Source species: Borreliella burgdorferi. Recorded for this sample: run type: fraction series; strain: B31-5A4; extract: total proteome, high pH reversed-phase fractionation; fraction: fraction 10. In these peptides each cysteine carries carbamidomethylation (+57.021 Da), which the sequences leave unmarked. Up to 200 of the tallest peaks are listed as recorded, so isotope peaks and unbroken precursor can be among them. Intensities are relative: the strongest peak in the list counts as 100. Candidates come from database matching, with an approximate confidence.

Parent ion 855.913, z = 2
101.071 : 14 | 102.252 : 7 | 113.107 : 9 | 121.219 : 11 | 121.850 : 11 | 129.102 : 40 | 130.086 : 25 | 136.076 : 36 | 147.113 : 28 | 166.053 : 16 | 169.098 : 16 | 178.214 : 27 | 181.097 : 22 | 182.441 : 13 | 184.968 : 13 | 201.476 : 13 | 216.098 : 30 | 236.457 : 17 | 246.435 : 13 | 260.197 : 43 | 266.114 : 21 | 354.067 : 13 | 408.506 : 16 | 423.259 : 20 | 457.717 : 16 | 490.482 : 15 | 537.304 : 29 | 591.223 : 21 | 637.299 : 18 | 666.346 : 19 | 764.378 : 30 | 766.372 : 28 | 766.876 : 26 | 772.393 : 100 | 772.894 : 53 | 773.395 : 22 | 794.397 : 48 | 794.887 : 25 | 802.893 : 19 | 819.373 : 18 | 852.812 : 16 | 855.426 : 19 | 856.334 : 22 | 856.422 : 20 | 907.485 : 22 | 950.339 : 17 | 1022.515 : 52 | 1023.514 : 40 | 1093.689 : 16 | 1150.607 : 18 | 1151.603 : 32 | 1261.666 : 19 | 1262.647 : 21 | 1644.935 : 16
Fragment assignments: 1022.515 = y8, 794.397 = y6, 260.197 = y2, 1023.514 = y8 isotope, 129.102 = y1-H2O, 136.076 = imm Y, 537.304 = y4, 147.113 = y1, 130.086 = y1-NH3, 907.485 = y7, 423.259 = y3, 666.346 = y5, 1150.607 = y9, 101.071 = imm Q
Best match: [Acetyl]-M[Oxidation]ENQKDLQENYLK, fairly confident
Modifications: acetylation on the N-terminus and oxidation on M1 | Formula: C72H115N19O27S | Calculated monoisotopic mass: 1709.7931 Da | Order not fixed by the main ion series: M1-Q4